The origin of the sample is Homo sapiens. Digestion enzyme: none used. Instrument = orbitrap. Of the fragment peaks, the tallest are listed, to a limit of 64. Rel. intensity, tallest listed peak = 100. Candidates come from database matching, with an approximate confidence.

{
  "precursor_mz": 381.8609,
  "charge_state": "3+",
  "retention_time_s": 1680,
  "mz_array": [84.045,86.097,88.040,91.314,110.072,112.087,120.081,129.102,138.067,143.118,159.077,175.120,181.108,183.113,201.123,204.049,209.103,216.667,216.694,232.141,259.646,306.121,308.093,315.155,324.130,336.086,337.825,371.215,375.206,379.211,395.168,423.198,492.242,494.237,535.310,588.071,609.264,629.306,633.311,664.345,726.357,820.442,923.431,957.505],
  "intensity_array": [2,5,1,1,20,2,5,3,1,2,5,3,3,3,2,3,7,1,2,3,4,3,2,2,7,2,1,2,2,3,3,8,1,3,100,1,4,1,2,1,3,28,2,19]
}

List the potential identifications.
DAHAVDFRGR, 99%

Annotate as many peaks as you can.
mz,ion
535.310,y4
820.442,y7
110.072,immonium H
957.505,y8
423.198,internal HAVD
209.103,internal AH
324.130,b3
120.081,immonium F
159.077,a2
259.646,y4-NH3++
609.264,b6
175.120,y1
494.237,b5
379.211,internal AHAV
395.168,b4
232.141,y2
306.121,b3-H2O
181.108,internal AH-CO
112.087,immonium R-NH3
375.206,y6++
371.215,y3-NH3
633.311,y5-NH3
88.040,a1